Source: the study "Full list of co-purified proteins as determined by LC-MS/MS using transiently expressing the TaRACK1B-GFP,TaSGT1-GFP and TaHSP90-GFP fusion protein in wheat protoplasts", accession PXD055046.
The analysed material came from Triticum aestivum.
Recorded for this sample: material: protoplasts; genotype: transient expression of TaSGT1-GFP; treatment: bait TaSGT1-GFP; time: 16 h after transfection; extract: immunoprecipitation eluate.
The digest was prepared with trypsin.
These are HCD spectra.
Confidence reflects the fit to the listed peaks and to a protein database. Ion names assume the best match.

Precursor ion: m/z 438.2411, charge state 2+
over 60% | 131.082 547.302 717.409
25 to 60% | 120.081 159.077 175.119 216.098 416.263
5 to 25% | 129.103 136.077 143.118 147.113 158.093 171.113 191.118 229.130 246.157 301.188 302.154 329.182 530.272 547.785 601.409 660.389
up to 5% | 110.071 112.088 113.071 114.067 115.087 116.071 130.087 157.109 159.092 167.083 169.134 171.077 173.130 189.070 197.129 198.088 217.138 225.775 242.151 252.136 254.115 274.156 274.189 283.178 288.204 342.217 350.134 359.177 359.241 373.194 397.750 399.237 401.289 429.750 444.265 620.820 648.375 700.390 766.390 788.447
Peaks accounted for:
imm R-NH3: 112.088
a2: 131.082
internal GL-CO: 143.118
y1-H2O: 157.109
y1-NH3: 158.093
b2: 159.077
internal GL: 171.113
y1: 175.119
internal MG: 189.070
b3-H2O: 198.088
b3: 216.098
y2-NH3: 229.130
internal AGL: 242.151
y2: 246.157
y5++: 274.156
a4: 301.188
internal GLM: 302.154
b4: 329.182
y3-NH3: 342.217
internal GLMG: 359.177
y3: 359.241
internal AGLM: 373.194
y4-NH3: 399.237
y4: 416.263
y5-NH3: 530.272
y5: 547.302
y6: 660.389
y7-NH3: 700.390
y7: 717.409
y8: 788.447
Sequence: SAGLMGLAR
Confidence: 0.99
Formula: C36H66N12O11S | Matched intensity: 81% | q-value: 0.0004 | Precursor neutral mass: 874.468 Da